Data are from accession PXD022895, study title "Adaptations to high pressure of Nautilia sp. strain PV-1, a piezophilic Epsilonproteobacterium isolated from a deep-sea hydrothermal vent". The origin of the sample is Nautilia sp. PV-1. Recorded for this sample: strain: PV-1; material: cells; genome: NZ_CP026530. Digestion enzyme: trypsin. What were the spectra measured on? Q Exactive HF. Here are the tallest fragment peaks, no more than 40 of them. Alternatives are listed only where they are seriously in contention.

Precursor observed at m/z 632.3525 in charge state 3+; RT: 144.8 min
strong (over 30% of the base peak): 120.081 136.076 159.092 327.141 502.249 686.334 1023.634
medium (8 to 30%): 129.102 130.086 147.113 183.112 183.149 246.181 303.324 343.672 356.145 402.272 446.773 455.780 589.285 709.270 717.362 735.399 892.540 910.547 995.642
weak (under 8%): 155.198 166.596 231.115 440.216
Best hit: [Delta:H(2)C(2)]-VGLFRPITLWPSPEEK
Assignment confidence: very weak
Neutral mass: 1894.036 Da
Fragment matches: y1 at 147.11, y4 at 502.25, y5 at 589.29, y6 at 686.33, y6²⁺ at 343.67, b2 at 183.11, b8 at 910.55, b8²⁺ at 455.78, b9 at 1023.63, y1-H2O at 129.10, y1-NH3 at 130.09, b8-H2O at 892.54, b8-H2O²⁺ at 446.77, a9 at 995.64, internal PEE at 356.15, imm F at 120.08, imm W at 159.09